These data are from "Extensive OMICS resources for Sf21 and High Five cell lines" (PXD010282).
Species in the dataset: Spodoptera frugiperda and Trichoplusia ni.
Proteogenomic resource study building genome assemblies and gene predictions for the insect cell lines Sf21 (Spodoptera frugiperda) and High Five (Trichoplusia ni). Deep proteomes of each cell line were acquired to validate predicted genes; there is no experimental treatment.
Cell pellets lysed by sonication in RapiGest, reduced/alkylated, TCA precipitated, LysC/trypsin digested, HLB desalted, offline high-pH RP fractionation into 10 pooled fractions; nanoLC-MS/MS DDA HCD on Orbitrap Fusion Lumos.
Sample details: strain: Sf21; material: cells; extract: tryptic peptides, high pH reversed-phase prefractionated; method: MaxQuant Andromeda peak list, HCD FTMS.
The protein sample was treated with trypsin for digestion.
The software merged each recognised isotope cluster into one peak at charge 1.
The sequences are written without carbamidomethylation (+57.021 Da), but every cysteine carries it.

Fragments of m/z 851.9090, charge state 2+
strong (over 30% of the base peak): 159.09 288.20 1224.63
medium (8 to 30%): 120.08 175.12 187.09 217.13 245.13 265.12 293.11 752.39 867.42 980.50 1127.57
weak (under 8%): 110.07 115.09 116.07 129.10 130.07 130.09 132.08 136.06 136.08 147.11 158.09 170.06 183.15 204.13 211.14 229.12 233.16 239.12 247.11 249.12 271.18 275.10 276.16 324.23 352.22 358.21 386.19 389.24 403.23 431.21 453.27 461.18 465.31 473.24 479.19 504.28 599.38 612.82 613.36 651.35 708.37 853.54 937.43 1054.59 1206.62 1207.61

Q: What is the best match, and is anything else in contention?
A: EYWPFLDTFTDLR
How sure: 99%

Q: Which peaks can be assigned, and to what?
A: 120.08 F immonium, 136.08 Y immonium, 158.09 y1-NH3, 159.09 W immonium, 175.12 y1, 217.13 int. PF-CO, 229.12 int. LD, 245.13 int. PF, 249.12 int. TF, 265.12 a2, 271.18 y2-NH3, 275.10 b2-H2O, 288.20 y2, 293.11 b2, 358.21 int. PFL, 403.23 y3, 431.21 int. WPF, 461.18 b3-H2O, 473.24 int. PFLD, 479.19 b3, 504.28 y4, 612.82 y10 2+, 651.35 y5, 752.39 y6, 867.42 y7, 980.50 y8, 1127.57 y9, 1206.62 y10-H2O, 1207.61 y10-NH3, 1224.63 y10

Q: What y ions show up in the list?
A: y1, y2, y3, y4, y5, y6, y7, y8, y9 and y10.